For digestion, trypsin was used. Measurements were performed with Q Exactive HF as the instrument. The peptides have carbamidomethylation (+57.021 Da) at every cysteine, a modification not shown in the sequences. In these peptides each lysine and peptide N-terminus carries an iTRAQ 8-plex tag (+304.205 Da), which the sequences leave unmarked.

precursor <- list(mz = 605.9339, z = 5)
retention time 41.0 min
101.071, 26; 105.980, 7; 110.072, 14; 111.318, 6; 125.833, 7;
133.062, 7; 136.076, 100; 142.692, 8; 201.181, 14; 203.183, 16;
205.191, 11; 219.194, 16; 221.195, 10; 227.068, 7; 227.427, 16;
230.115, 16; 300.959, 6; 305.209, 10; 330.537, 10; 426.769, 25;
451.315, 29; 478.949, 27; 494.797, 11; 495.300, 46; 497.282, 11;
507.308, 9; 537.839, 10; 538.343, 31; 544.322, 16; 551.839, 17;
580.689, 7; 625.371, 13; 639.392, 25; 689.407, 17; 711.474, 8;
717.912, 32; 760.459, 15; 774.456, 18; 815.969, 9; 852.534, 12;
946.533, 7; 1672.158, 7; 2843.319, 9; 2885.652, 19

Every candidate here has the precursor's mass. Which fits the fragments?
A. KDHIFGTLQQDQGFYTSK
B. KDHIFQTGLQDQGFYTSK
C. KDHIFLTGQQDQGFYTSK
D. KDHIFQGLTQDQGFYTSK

The answer is KDHIFQGLTQDQGFYTSK, option D.

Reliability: 99%
Identified fragments: 136.08 is imm Y, 495.30 is b3++, 717.91 is b7++, 538.34 is y2+, 451.32 is y1+, 478.95 is b7+++, 101.07 is imm Q, 426.77 is b2++, 639.39 is y3+, 774.46 is b8++, 689.41 is b6++, 551.84 is b4++, 110.07 is imm H, 625.37 is b5++, 852.53 is b2+, 305.21 is tag ion, 330.54 is b3+++, 815.97 is b9-H2O++, 946.53 is b11++